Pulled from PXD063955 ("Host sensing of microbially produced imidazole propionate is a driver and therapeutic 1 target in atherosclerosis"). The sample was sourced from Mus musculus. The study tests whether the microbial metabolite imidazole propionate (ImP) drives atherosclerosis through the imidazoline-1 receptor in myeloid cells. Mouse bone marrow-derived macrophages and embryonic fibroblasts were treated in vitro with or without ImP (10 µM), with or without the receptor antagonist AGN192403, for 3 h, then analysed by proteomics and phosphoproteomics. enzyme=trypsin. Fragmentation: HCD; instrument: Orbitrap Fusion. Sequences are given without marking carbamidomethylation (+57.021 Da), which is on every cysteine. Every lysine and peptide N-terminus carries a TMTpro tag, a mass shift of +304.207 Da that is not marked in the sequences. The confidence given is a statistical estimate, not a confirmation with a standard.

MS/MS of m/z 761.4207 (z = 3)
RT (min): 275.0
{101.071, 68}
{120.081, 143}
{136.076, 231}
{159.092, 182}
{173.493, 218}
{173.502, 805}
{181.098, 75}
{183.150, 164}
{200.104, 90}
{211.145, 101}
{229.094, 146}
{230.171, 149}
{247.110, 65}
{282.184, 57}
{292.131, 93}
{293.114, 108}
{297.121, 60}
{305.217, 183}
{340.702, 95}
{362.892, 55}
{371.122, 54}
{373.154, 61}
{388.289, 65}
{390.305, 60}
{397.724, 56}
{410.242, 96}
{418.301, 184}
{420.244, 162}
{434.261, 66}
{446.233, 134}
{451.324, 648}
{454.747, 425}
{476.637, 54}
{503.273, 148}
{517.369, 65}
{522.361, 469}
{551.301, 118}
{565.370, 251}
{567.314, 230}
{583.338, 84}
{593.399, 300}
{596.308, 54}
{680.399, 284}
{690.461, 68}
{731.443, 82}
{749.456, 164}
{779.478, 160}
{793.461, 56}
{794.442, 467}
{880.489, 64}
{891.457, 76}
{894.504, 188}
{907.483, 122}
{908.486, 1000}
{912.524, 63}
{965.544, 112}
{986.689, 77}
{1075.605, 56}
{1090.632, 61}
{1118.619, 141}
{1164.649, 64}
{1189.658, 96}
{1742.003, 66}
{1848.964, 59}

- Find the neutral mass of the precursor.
  Neutral mass = 3 × (m/z − 1.00728) = 2281.240 Da.

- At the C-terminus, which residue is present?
  Lysine, i.e. K.

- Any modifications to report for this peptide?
  Yes - deamidation on N1.

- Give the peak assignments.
  y_1 = 451.324 | y_2 = 522.361 | y_3 = 593.399 | y_4 = 779.478 | y_5 = 894.504 | y_6 = 965.544 | y_8 = 1164.649 | b_1 = 420.244 | b_2 = 567.314 | b_3 = 680.399 | b_4 = 794.442 | b_5 = 908.486 | b_7 = 1118.619 | b_8 = 1189.658 | b_5-NH3 = 891.457 | a_5 = 880.489 | a_7 = 1090.632 | int PL-CO = 183.150 | int AQ = 200.104 | int PL = 211.145 | int NN = 229.094 | int PLA = 282.184 | int ADW = 373.154 | int PLAQ = 410.242 | int PLAQAD = 596.308 | Q immonium = 101.071 | F immonium = 120.081 | W immonium = 159.092 | cleaved tag = 305.217

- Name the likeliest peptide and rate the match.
  N[Deamidated]FINNPLAQADWAAK
Certainty: 99%

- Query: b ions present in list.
  b1, b2, b3, b4, b5, b7 and b8.